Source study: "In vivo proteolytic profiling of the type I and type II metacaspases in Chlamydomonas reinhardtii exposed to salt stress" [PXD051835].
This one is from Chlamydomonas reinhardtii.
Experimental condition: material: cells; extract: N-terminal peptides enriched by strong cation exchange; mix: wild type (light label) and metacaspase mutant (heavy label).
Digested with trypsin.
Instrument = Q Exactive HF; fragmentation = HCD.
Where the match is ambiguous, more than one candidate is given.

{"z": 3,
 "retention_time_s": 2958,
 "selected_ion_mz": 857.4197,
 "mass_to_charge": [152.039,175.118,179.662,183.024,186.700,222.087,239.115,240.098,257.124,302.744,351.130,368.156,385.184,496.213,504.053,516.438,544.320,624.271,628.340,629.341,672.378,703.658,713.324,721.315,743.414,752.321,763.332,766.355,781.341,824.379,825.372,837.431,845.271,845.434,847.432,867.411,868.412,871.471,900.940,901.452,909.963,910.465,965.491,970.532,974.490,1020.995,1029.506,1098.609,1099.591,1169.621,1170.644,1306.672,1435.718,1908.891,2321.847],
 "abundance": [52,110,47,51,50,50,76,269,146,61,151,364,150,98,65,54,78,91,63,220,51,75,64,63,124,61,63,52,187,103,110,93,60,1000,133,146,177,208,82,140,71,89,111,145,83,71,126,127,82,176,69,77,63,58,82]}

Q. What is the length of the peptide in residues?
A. The peptide is 21 residues long.

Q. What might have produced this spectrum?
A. {"(pyro)-QQQQQQQQQQHAQVQAQQQLR": "99%"}

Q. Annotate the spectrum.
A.
368.156,b3
240.098,b2
871.471,y7
1169.621,y10
351.130,b3-NH3
385.184,int QQQ
257.124,int QQ
970.532,y8
901.452,y15-NH3^2
1098.609,y9
1029.506,y17-NH3^2
743.414,y6
965.491,y16-NH3^2
175.118,y1
496.213,b4
837.431,y14-NH3^2
624.271,b5
910.465,y15^2 iso1
544.320,y4
1306.672,y11
909.963,y15^2
752.321,b6
672.378,y5
222.087,b2-H2O

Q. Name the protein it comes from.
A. Uncharacterized protein (CHLRE_04g221800v5, A0A2K3DUB1), residues 48 to 68.